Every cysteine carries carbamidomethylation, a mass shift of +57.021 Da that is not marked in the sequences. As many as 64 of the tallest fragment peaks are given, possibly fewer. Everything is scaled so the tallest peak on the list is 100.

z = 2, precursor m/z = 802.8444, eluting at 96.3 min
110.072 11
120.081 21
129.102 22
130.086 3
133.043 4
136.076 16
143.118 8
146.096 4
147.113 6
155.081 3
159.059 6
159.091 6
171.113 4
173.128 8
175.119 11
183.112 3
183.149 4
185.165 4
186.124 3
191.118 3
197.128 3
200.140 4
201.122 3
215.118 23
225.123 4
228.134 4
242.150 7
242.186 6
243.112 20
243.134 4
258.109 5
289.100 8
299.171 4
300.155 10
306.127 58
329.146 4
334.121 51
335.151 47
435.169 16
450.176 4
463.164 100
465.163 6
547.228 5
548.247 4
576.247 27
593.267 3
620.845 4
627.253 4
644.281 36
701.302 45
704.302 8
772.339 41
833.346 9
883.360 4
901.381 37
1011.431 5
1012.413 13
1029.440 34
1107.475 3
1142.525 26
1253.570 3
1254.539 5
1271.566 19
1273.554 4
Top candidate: [+26.0157]-CFELQEAGPPDCR
Match confidence: 90%
Precursor error: -1.0 ppm
Intensity explained: 75%
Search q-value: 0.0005
Species: Homo sapiens
Precursor neutral mass: 1603.674 Da
Residues the ladder does not order: C1-F2
Fragment annotation:
  120.081 imm F
  133.043 imm C(cam)
  155.081 internal GP
  159.059 a1+
  175.119 y1+
  225.123 internal EL-H2O
  242.150 internal LQ
  243.134 internal EL
  258.109 internal QE
  306.127 a2+
  329.146 internal QEA
  334.121 b2+
  335.151 y2+
  435.169 a3+
  450.176 y3+
  463.164 b3+
  547.228 y4+
  576.247 b4+
  627.253 y5-NH3+
  644.281 y5+
  701.302 y6+
  704.302 b5+
  772.339 y7+
  833.346 b6+
  901.381 y8+
  1011.431 y9-H2O+
  1012.413 y9-NH3+
  1029.440 y9+
  1142.525 y10+
  1254.539 y11-NH3+
  1271.566 y11+

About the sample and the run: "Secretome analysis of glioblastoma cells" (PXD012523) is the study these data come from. Sample from Homo sapiens. Conditions of this sample: strain: LN308 glioblastoma cell line; material: conditioned medium (secretome); medium: serum-free DMEM; extract: ethanol-precipitated proteins, tryptic digest. Peptides were generated by digestion with trypsin. Measured on Q Exactive (HCD).